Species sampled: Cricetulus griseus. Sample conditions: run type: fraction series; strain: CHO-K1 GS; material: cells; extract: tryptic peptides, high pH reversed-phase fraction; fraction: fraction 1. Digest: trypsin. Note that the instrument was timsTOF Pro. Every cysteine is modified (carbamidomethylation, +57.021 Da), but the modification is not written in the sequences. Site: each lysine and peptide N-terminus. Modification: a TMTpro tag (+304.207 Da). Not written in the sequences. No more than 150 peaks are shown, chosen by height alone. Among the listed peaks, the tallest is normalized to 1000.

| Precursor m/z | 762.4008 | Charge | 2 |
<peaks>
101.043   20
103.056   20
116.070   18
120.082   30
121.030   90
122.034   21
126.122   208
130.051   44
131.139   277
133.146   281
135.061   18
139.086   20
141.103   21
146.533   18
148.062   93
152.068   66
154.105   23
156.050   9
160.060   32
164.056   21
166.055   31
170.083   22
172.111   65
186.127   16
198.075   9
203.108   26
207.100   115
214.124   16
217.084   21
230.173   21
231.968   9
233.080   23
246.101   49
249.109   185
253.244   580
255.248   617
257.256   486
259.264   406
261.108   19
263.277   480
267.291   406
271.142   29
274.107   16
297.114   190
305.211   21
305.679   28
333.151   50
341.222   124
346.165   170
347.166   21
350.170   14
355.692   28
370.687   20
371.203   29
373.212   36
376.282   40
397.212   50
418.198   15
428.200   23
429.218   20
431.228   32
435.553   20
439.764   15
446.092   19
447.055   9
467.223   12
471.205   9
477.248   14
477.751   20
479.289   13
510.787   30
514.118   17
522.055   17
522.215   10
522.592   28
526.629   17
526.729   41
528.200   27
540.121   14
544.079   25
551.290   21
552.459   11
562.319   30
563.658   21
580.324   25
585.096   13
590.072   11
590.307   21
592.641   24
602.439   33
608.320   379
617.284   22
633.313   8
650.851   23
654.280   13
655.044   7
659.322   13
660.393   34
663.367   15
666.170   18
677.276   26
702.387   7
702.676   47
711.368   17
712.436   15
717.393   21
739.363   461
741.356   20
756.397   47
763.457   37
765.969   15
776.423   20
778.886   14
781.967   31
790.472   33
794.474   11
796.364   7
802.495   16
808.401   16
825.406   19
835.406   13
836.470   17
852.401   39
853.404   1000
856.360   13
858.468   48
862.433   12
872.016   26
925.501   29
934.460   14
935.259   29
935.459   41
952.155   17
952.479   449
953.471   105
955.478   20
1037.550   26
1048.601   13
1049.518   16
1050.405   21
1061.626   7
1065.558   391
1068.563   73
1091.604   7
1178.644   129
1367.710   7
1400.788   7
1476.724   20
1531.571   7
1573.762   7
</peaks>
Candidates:
1) SSEMNVLIPTE (99%)
Modifications: only the fixed ones | Error: -0.2 ppm | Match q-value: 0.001 | Species: Cricetulus griseus | Measured neutral mass: 1522.787 Da | Order taken from the database: S1-S2
Peak labels:
* 126.122 = reporter ion
* 130.051 = y1-H2O
* 131.139 = reporter ion
* 133.146 = reporter ion
* 148.062 = y1
* 249.109 = y2
* 346.165 = y3
* 347.166 = y3 iso1
* 479.289 = b2
* 580.324 = a3
* 590.307 = b3-H2O
* 608.320 = b3
* 711.368 = a4
* 739.363 = b4
* 825.406 = a5
* 835.406 = b5-H2O
* 853.404 = b5
* 934.460 = b6-H2O
* 935.459 = b6-NH3
* 952.479 = b6
* 1065.558 = b7
* 1178.644 = b8